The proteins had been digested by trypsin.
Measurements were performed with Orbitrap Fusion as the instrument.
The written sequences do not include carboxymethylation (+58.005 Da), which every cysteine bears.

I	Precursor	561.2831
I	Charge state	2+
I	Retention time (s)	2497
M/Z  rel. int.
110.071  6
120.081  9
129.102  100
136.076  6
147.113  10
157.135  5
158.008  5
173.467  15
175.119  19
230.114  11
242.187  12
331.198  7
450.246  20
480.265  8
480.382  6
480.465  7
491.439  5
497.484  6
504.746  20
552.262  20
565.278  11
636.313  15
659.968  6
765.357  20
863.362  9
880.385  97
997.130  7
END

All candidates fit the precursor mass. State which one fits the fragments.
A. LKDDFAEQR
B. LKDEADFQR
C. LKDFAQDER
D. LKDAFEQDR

Which one? B, LKDEADFQR. The counts of b and y ions that match are 5 for A, 8 for B, 5 for C and 5 for D.

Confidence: 99%
Peak assignments: [(120.081, "immonium F"), (175.119, "y1+"), (242.187, "b2+"), (450.246, "y3+"), (504.746, "y8++"), (565.278, "y4+"), (636.313, "y5+"), (765.357, "y6+"), (863.362, "y7-NH3+"), (880.385, "y7+")]